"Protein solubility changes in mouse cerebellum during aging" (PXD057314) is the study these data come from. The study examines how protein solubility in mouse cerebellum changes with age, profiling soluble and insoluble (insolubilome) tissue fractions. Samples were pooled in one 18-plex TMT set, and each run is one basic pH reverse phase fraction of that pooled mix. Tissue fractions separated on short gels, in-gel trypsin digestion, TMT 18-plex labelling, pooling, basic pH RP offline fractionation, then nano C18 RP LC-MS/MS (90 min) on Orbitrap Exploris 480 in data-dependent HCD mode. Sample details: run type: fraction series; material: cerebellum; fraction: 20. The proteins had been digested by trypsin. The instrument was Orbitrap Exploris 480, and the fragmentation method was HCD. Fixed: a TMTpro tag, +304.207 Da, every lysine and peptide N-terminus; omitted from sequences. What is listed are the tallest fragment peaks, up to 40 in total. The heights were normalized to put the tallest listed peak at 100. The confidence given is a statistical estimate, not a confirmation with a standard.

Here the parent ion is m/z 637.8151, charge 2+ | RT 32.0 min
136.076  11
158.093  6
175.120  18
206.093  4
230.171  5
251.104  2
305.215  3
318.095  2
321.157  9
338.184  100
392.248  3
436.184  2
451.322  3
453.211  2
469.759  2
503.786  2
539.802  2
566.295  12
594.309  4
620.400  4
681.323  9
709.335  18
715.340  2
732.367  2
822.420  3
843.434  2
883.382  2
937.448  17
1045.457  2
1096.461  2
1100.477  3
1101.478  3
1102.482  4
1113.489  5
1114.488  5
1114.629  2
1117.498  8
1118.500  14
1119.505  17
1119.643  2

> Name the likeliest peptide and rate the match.
SSDDIDYR [0.99]

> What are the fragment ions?
| m/z | ion |
|---|---|
| 175.120 | y1 |
| 338.184 | y2 |
| 453.211 | y3 |
| 566.295 | y4 |
| 681.323 | y5 |
| 883.382 | y7 |
| 392.248 | b1 |
| 594.309 | b3 |
| 709.335 | b4 |
| 822.420 | b5 |
| 937.448 | b6 |
| 158.093 | y1-17 |
| 321.157 | y2-17 |
| 436.184 | y3-17 |
| 318.095 | int. SDD |
| 136.076 | immonium Y |
| 305.215 | whole tag |

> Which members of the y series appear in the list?
y1, y2, y3, y4, y5 and y7.

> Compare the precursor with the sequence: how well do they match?
The deviation from the calculated m/z of 637.8128 is +3.6 ppm.

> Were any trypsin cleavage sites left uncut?
No.